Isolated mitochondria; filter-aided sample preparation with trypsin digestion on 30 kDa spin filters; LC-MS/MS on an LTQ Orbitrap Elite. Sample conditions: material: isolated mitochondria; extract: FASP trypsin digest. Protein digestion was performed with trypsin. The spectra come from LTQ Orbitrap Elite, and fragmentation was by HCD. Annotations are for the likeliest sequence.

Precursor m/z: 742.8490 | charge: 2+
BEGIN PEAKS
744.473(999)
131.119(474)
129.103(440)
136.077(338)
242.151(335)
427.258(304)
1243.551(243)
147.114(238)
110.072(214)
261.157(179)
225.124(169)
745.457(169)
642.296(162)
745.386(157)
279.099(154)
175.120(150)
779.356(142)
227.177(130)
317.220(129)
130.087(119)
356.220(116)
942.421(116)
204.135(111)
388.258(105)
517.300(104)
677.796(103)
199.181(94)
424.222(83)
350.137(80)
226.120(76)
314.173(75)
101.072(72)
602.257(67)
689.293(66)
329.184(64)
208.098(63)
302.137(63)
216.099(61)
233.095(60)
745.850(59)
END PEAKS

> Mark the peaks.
{"y1 +K": 147.114, "y2 +N": 261.157, "y3 +Y": 424.222, "y5 +SM": 642.296, "y6 +H": 779.356, "y7 +Y": 942.421, "y10 +SDV": 1243.551, "b2 +LQ": 242.151, "b3 +S": 329.184, "y1-18": 129.103, "y1-17": 130.087, "y11-17^2": 677.796, "b2-17": 225.124, "int. SDV": 302.137, "immonium Q": 101.072, "immonium H": 110.072, "immonium Y": 136.077}

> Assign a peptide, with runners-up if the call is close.
LQSDVYHSMYNK
P(correct): 99%
Also possible: none in contention

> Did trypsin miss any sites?
No missed cleavages.

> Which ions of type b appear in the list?
b2 and b3.

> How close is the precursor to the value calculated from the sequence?
The computed m/z is 742.8456; the error is therefore +4.6 ppm.

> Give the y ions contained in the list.
y1, y2, y3, y5, y6, y7 and y10.